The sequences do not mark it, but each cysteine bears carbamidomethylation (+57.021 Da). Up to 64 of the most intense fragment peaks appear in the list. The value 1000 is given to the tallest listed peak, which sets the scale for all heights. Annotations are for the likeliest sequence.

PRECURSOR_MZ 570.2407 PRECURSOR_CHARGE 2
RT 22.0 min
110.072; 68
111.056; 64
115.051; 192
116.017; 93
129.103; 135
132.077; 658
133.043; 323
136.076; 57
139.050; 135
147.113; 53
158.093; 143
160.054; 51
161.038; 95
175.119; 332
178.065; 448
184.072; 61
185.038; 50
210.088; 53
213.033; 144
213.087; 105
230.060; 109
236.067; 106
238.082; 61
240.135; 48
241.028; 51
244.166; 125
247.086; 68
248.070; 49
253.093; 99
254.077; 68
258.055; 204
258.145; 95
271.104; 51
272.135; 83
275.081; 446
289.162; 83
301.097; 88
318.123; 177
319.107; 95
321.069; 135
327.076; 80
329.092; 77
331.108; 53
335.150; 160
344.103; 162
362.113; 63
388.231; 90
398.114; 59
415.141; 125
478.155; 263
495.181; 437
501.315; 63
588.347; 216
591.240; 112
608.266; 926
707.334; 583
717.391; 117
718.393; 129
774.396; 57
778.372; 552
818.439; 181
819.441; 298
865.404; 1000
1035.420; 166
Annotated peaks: Imm-C(cam) (133.043); y1-NH3 (158.093); y1 (175.119); int(CS-H2O) (230.060); int(SAV-H2O) (240.135); a2 (247.086); int(CS) (248.070); b2-NH3 (258.055); int(SAV) (258.145); b2 (275.081); int(CSA-H2O) (301.097); y2-NH3 (318.123); int(CSA) (319.107); y2 (335.150); b3-H2O (344.103); b3 (362.113); b4-H2O (415.141); y3-NH3 (478.155); y3 (495.181); y4-NH3 (591.240); y4 (608.266); y5 (707.334); y6 (778.372); y7 (865.404)
What it could be:
1. NCSAVLCCR, probability 99%
PTMs: only the fixed ones
Matched intensity: 57%
Bond coverage: 7 of 8
Another precursor seems to contribute: CCTESLVNR, 2+, precursor 569.75. Ions: y2 (289.162); b2 (321.069); y3 (388.231); y4 (501.315); y5 (588.347); y6 (717.391); y7 (818.439)

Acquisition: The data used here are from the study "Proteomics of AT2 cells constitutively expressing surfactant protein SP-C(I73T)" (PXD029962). Sample source (organism): Mus musculus. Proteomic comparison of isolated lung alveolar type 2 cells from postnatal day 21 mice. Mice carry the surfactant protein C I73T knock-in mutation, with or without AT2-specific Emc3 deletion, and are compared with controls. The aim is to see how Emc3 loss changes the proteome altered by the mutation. Sample details: strain: C57BL/6J; material: isolated lung alveolar type 2 cells; genotype: wild type (WT/CreERT). The protease used was trypsin. Spectra were recorded on Q Exactive HF using HCD fragmentation.